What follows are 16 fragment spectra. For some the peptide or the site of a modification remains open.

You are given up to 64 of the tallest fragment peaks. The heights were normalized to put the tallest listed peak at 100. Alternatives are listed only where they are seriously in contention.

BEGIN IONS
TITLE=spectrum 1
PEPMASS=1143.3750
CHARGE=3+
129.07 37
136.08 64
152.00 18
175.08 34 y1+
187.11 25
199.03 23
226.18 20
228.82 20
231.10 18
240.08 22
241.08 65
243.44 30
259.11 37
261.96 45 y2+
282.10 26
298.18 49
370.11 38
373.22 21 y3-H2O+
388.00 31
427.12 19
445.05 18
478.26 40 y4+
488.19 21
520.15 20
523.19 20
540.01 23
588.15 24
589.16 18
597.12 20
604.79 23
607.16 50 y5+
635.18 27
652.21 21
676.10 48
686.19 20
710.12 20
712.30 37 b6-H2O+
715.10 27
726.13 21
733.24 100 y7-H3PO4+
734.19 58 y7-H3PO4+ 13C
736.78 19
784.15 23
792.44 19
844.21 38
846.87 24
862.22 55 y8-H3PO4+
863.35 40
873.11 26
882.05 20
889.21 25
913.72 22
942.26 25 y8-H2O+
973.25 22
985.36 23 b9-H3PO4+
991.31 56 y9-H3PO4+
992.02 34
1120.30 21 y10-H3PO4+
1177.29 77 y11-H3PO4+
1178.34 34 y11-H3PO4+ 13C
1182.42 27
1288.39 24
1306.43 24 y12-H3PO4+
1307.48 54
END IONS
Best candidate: IEKEDDS[+79.9663]EGEES[+79.9663]EEEEEGEEEGS[+79.9663]ESESR
Confidence: very likely
Elemental formula: C122H189N32O77P3
Backbone bonds with an ion: 4 of 27
Species: Mus musculus
Observed mass: 3427.103 Da
Order taken from the database: I1-S23, S25-E26

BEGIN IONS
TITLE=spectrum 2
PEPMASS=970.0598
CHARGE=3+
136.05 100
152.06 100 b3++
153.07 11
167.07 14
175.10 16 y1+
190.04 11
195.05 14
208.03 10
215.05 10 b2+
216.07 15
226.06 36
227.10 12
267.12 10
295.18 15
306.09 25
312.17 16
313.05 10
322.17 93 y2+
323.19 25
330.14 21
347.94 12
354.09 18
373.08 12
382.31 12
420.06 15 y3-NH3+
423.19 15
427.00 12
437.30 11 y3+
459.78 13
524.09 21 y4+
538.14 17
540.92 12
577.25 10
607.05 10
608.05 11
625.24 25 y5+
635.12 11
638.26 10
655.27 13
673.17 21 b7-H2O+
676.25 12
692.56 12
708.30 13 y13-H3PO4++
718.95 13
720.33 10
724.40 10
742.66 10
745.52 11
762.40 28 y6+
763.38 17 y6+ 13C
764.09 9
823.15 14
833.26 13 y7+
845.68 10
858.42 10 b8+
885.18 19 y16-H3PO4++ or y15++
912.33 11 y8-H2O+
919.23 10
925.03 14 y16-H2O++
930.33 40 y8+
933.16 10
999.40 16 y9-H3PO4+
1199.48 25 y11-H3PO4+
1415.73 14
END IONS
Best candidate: VDSSTNSS[+79.9663]PSPQQSESLS[+79.9663]PAHTSDFR
Confidence: long shot
Could also be: VDSSTNSSPS[+79.9663]PQQSESLS[+79.9663]PAHTSDFR, long shot; VDS[+79.9663]STNSSPSPQQSESLS[+79.9663]PAHTSDFR, long shot; VDSS[+79.9663]TNSSPSPQQSESLS[+79.9663]PAHTSDFR, long shot
The site of the modification is ambiguous.
Observed mass: 2907.158 Da

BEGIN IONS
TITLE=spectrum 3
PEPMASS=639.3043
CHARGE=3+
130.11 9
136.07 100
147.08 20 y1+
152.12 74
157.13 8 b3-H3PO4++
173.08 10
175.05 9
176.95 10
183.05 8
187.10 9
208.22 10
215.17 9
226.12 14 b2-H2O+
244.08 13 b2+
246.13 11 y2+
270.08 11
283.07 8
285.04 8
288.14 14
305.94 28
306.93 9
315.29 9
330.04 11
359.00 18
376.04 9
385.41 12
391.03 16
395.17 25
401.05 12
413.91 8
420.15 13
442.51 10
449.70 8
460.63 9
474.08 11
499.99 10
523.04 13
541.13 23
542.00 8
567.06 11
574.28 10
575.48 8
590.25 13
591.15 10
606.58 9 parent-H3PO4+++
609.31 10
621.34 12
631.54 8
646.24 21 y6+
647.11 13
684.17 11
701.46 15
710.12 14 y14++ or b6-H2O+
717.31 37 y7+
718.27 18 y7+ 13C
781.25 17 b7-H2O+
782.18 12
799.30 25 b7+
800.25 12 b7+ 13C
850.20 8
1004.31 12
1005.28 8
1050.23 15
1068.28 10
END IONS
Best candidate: RSS[+79.9663]SETALSSLAGDDIVK
Confidence: toss-up
Could also be: RS[+79.9663]SSETALSSLAGDDIVK, long shot; RSSS[+79.9663]ETALSSLAGDDIVK, long shot; RSSSET[+79.9663]ALSSLAGDDIVK, long shot
The site of the modification is ambiguous.
Species: Mus musculus
Observed mass: 1914.891 Da

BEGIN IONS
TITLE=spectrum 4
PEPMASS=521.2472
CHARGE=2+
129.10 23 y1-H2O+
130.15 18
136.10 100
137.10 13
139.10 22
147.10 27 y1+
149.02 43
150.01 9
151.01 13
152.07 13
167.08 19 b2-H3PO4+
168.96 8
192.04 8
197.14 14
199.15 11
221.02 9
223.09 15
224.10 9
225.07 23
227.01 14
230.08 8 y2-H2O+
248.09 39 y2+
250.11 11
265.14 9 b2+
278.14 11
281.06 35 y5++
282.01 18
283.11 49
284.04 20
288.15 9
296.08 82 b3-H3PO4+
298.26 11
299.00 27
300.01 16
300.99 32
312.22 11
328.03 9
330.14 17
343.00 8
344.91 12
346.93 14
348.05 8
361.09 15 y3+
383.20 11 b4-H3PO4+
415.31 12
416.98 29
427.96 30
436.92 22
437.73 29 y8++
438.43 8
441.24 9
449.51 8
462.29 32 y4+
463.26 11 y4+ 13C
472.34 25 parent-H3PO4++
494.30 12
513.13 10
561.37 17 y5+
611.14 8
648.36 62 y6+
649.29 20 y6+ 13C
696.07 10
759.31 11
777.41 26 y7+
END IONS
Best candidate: S[+79.9663]PESVTLTK
Confidence: near certain
Elemental formula: C41H73N10O19P
Backbone bonds with an ion: 8 of 8
Species: Mus musculus
Observed mass: 1040.480 Da
Order taken from the database: none

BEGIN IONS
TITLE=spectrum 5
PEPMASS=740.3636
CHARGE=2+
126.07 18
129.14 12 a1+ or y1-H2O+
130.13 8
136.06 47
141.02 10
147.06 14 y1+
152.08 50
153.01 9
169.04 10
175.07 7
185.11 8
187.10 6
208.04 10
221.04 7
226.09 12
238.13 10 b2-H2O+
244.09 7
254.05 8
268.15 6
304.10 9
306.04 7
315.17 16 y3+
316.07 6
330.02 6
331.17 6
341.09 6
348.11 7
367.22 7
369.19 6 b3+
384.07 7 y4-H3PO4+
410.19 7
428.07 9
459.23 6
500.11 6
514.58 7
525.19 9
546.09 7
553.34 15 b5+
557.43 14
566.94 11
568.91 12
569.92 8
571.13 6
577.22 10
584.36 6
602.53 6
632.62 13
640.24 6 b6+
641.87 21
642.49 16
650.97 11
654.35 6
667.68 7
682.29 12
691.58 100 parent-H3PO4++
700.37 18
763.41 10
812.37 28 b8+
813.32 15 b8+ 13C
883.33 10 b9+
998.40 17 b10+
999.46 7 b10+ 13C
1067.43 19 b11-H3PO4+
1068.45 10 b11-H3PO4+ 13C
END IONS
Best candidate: RVIAISGDADS[+79.9663]PAK
Confidence: near certain
Elemental formula: C59H103N18O24P
Backbone bonds with an ion: 8 of 13
Species: Mus musculus
Observed mass: 1478.713 Da
Order taken from the database: R1-I3, A4-I5, G7-D8, P12-A13

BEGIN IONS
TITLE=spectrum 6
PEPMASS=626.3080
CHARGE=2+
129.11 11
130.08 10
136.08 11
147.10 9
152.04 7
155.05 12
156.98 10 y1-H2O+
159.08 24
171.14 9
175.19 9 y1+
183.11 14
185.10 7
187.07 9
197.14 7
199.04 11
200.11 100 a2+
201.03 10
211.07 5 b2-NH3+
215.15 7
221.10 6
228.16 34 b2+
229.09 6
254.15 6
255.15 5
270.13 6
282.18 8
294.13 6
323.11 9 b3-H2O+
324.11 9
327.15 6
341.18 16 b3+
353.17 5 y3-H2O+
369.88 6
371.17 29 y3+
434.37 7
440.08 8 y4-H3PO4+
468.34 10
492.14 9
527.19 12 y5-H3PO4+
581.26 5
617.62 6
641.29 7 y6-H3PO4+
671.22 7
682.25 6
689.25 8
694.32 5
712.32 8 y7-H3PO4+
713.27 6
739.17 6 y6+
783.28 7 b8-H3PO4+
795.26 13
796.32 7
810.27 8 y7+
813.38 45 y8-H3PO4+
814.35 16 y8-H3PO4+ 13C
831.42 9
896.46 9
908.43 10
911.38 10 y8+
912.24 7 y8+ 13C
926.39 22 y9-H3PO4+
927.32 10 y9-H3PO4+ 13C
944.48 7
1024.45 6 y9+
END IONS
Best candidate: NLLTANSS[+79.9663]PVR
Confidence: very likely
Could also be: NLLTANS[+79.9663]SPVR, long shot
The site of the modification is ambiguous.
Elemental formula: C49H87N16O20P
Backbone bonds with an ion: 6 of 10
Species: Mus musculus
Observed mass: 1250.601 Da
Order taken from the database: N1-L2, N6-S8, P9-V10

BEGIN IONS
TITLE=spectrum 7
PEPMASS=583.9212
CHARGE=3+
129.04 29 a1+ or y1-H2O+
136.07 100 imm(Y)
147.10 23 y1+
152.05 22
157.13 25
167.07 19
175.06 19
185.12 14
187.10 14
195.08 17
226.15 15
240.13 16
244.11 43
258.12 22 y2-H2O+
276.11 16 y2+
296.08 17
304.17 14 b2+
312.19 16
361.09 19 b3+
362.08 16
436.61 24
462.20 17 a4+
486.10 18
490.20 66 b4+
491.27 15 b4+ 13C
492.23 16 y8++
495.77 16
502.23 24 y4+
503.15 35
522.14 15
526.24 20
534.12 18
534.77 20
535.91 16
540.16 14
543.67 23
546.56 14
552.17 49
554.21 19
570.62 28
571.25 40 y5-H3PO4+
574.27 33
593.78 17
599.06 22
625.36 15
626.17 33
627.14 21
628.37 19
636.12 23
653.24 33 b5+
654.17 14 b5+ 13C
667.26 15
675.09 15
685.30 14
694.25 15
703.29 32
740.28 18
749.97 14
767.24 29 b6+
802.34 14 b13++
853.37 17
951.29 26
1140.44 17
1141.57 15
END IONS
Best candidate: RFGEYNSNIS[+79.9663]PEEK
Confidence: very likely
Could also be: RFGEYNS[+79.9663]NISPEEK, long shot
The site of the modification is ambiguous.
Elemental formula: C72H109N20O29P
Backbone bonds with an ion: 8 of 13
Species: Mus musculus
Observed mass: 1748.742 Da
Order taken from the database: R1-F2, S7-S10, P11-E12

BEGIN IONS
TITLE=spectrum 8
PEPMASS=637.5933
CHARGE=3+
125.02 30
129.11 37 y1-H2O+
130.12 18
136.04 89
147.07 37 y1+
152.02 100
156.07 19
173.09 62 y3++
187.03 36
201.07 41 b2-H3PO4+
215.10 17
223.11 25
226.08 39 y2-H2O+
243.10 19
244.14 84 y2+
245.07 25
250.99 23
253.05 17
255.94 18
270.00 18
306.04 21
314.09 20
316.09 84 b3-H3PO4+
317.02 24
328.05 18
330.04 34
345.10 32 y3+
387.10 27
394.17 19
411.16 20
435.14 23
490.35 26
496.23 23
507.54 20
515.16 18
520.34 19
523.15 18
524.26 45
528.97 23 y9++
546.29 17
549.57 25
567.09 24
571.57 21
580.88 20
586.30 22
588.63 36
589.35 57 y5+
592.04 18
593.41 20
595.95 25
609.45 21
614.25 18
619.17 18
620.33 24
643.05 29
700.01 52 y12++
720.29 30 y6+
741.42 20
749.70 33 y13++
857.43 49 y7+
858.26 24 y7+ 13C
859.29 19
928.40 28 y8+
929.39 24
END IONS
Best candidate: S[+79.9663]MDVDLNQAHMEDTPK
Confidence: near certain
Elemental formula: C74H120N21O32PS2
Backbone bonds with an ion: 10 of 15
Species: Mus musculus
Observed mass: 1909.758 Da
Order taken from the database: S1-D3, D5-N7, E12-D13

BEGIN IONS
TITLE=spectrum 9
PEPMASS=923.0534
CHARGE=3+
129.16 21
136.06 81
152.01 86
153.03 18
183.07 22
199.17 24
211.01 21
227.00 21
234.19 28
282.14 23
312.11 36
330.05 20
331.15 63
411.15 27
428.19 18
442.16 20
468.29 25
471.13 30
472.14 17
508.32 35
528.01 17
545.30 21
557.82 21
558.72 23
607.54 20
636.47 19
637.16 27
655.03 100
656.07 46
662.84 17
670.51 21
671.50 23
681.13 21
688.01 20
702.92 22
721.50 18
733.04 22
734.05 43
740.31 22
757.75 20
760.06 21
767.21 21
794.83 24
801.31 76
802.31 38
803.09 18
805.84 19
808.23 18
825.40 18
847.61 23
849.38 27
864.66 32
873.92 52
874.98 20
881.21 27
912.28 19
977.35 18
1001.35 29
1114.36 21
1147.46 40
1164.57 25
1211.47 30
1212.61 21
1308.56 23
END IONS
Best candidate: unassigned
Observed mass: 2766.138 Da

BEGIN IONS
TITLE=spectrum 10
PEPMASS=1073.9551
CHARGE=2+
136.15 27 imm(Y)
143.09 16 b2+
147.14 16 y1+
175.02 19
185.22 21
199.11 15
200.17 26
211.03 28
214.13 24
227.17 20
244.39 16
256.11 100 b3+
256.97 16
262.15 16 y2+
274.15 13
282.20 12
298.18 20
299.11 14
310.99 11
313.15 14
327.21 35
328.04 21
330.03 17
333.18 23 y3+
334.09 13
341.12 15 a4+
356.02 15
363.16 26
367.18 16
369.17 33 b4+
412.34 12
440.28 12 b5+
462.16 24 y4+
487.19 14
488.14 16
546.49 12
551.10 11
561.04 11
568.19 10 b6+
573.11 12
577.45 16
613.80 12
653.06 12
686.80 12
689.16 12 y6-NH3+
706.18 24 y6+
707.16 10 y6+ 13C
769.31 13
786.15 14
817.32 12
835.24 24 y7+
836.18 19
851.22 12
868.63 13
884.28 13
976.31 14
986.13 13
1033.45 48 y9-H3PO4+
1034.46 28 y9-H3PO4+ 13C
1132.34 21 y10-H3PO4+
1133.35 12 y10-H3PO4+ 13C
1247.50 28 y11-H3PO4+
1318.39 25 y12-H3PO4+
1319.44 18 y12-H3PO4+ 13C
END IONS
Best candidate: AALLAQYADVT[+79.9663]DEEDEADK
Confidence: near certain
Elemental formula: C87H136N21O40P
Backbone bonds with an ion: 11 of 18
Species: Mus musculus
Observed mass: 2145.896 Da
Order taken from the database: Y7-D12, E14-D15

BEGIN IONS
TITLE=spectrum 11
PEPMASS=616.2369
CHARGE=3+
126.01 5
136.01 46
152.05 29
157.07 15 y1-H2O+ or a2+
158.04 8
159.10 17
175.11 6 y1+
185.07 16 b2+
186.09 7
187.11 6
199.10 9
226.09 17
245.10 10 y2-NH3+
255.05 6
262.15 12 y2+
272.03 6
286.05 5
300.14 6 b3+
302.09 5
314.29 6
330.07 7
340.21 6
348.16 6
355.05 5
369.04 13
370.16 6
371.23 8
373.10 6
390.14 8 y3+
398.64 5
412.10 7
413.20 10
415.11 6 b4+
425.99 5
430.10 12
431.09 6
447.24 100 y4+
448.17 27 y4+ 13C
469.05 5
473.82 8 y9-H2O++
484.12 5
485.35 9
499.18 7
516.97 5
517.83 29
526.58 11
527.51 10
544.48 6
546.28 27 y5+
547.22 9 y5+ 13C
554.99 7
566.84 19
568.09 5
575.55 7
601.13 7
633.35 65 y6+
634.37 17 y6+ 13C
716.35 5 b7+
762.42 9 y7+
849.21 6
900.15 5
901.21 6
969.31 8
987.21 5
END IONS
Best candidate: LADDEGDS[+79.9663]DSESVGQSR
Confidence: toss-up
Could also be: LADDEGDSDS[+79.9663]ESVGQSR, toss-up
The site of the modification is ambiguous.
Species: Mus musculus
Observed mass: 1845.689 Da

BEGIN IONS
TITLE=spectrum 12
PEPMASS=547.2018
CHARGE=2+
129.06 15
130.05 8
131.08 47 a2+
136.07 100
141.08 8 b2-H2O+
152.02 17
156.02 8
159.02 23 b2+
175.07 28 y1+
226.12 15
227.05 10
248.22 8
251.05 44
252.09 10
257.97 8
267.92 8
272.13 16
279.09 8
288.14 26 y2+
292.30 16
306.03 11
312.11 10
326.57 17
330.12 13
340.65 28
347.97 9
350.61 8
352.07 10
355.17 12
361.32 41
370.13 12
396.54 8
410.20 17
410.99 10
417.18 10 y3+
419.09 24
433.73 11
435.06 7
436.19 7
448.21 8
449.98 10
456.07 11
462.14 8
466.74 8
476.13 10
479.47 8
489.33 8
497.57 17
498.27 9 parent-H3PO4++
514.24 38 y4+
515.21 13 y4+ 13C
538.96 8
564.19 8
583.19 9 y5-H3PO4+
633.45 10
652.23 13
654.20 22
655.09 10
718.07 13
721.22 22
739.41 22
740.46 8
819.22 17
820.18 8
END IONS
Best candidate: SAS[+79.9663]SS[+79.9663]PEIR
Confidence: toss-up
Could also be: SASS[+79.9663]S[+79.9663]PEIR, toss-up
The site of the modification is ambiguous.
Species: Mus musculus
Observed mass: 1092.389 Da

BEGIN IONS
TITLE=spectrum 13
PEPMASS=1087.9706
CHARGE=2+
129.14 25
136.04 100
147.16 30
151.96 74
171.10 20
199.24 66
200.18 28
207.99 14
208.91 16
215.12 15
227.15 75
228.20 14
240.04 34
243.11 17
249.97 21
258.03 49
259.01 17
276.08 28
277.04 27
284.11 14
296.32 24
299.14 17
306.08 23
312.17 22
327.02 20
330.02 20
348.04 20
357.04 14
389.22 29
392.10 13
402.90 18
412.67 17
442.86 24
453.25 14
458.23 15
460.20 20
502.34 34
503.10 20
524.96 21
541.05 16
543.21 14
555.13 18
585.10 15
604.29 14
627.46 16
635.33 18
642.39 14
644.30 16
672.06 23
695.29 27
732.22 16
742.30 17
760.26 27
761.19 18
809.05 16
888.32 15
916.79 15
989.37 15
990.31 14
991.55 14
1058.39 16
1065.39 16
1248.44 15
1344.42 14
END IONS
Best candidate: unassigned
Observed mass: 2173.927 Da

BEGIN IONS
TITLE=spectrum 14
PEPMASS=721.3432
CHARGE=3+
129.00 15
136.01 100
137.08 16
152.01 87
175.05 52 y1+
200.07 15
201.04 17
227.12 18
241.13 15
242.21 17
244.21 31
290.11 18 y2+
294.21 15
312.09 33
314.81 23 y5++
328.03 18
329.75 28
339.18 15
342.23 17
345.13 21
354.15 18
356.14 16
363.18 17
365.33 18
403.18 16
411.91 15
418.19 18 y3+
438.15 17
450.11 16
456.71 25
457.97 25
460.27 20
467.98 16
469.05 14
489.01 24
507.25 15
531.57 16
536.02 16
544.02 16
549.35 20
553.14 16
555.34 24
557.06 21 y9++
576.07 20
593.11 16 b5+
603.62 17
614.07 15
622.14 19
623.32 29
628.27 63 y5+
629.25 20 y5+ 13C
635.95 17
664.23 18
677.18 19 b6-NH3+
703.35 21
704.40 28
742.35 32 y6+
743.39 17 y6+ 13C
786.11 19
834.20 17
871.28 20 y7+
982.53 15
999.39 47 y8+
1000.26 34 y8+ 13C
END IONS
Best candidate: QSS[+79.9663]PLTQDIIQENPLQDR
Confidence: likely
Could also be: QS[+79.9663]SPLTQDIIQENPLQDR, long shot
The site of the modification is ambiguous.
Species: Mus musculus
Observed mass: 2161.008 Da

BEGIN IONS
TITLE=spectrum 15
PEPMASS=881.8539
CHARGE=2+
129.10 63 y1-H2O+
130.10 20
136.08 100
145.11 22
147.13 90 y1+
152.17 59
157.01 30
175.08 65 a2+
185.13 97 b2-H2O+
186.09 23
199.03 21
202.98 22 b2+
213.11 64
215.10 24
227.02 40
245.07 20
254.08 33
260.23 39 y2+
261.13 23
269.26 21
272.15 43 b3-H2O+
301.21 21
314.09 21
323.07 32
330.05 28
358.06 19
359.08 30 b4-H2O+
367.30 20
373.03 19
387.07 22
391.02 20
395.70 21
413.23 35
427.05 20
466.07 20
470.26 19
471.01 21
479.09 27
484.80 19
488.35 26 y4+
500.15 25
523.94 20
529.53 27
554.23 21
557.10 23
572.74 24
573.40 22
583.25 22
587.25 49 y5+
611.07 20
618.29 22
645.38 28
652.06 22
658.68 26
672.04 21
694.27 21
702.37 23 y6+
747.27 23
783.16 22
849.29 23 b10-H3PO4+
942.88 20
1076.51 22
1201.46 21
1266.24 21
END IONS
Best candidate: DSSSSGSGS[+79.9663]DNDVEVIK
Confidence: toss-up
Could also be: DSSSSGS[+79.9663]GSDNDVEVIK, toss-up
The site of the modification is ambiguous.
Species: Mus musculus
Observed mass: 1761.693 Da

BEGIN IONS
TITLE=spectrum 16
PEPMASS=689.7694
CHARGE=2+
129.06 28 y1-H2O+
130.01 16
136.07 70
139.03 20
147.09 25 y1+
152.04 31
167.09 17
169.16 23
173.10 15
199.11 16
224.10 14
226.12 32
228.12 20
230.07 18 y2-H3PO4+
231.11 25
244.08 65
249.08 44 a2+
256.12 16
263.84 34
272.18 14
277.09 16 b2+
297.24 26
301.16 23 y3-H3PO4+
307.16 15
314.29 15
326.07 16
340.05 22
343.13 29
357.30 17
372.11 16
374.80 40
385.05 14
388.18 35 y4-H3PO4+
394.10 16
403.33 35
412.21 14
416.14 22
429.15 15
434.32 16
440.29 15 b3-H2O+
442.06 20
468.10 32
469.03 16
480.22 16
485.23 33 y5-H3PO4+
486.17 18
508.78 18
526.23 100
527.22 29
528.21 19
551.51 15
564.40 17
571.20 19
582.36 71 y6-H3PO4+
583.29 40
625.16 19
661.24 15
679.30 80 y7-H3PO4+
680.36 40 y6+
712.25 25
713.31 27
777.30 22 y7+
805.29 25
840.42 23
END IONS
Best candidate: EFT[+79.9663]GSPPPSAT[+79.9663]K
Confidence: toss-up
Could also be: EFTGS[+79.9663]PPPSAT[+79.9663]K, long shot; EFT[+79.9663]GSPPPS[+79.9663]ATK, long shot
The site of the modification is ambiguous.
Species: Mus musculus
Observed mass: 1377.524 Da

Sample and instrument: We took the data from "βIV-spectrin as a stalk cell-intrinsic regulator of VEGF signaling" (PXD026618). The sample was prepared from Mus musculus. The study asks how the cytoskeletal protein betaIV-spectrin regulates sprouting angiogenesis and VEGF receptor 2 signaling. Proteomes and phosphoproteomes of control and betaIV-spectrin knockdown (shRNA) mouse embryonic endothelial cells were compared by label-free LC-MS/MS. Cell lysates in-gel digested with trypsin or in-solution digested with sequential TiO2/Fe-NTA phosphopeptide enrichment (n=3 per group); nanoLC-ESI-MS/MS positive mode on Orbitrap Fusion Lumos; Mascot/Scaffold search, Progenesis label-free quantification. The mass spectrometer was Orbitrap Fusion Lumos. MS2 resolution: low (0.5 m/z tolerance).